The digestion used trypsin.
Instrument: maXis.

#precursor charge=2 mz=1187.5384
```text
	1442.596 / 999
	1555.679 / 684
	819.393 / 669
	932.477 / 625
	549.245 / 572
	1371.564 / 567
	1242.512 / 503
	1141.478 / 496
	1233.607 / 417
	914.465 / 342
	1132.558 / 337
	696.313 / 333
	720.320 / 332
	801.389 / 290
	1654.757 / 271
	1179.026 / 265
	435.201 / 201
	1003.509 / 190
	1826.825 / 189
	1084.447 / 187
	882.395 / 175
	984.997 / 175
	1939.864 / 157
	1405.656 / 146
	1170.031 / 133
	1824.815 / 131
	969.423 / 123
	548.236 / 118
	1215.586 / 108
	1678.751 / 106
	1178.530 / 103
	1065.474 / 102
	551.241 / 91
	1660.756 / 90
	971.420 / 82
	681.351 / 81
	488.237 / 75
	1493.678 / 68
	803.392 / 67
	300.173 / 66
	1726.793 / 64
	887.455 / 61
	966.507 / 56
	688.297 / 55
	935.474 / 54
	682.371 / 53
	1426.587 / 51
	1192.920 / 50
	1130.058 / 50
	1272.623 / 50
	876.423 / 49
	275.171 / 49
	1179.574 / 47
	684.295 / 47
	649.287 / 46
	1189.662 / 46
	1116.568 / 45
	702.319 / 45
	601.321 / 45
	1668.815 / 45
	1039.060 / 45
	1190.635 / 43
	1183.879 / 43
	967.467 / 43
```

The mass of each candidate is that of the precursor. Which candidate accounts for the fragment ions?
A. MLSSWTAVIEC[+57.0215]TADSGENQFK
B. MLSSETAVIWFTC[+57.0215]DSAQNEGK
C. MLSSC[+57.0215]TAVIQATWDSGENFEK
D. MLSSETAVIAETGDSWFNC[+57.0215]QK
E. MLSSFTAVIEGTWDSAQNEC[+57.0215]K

Select D (MLSSETAVIAETGDSWFNC[+57.0215]QK).

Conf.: 99%
Peaks accounted for: 275.171 = y2 | 435.201 = y3 | 548.236 = b5 | 549.245 = y4 | 649.287 = b6 | 696.313 = y5 | 702.319 = b7-H2O | 720.320 = b7 | 801.389 = b8-H2O | 819.393 = b8 | 882.395 = y6 | 914.465 = b9-H2O | 932.477 = b9 | 969.423 = y7 | 1003.509 = b10 | 1065.474 = y19 2+ | 1084.447 = y8 | 1132.558 = b11 | 1141.478 = y9 | 1178.530 = p-H2O 2+ | 1179.026 = p-NH3 2+ | 1215.586 = b12-H2O | 1233.607 = b12 | 1242.512 = y10 | 1272.623 = b13-H2O | 1371.564 = y11 | 1405.656 = b14 | 1442.596 = y12 | 1555.679 = y13 | 1654.757 = y14 | 1660.756 = b16-H2O | 1678.751 = b16 | 1826.825 = y16 | 1939.864 = b18